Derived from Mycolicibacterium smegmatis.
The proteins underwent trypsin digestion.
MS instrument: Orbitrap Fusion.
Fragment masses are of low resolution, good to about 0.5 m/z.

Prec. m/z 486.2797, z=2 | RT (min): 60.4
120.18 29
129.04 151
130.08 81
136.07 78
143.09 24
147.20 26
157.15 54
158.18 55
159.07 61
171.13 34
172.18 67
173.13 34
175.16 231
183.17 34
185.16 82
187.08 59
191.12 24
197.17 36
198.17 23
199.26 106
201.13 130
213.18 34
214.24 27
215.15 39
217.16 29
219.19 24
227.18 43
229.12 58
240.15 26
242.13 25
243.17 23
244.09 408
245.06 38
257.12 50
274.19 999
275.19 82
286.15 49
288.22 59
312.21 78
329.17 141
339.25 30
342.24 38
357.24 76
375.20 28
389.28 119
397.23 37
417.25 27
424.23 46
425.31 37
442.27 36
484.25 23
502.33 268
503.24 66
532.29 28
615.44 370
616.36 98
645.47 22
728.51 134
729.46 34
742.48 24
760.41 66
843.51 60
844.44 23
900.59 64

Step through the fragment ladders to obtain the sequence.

The neutral mass calculated from the precursor m/z 486.2797 and charge 2+ is 970.545 Da.

y ions: C-terminus first, starting mass water plus a proton (19.018):
y1 175.16: +156.14 = R
y2 274.19: +99.03 = V
y3 389.28: +115.09 = D
y4 502.33: +113.05 = L/I
y5 615.44: +113.11 = L/I
y6 728.51: +113.07 = L/I
y7 843.51: +115.00 = D
y8 900.59: +57.08 = G
MH+ minus the last y ion: 70.96 = A

Series: b; read from: N-terminus; start: a proton (1.007):
b 129.04: +128.03 = possibly K/Q, or A + G
b 244.09: +115.05 = D
b 357.24: +113.15 = L/I

The matched sequence, AGDLLLDVR, has a theoretical mass of 970.545 Da. Note that the steps do not separate L from I.

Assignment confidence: 99%
Fragment assignments:
129.04 → b2
157.15 → y1-H2O
158.18 → y1-NH3
175.16 → y1
244.09 → b3
274.19 → y2
329.17 → a4
339.25 → b4-H2O
357.24 → b4
389.28 → y3
484.25 → y4-H2O
502.33 → y4
503.24 → y4 M+1
615.44 → y5
616.36 → y5 M+1
728.51 → y6
729.46 → y6 M+1
843.51 → y7
844.44 → y7 M+1
900.59 → y8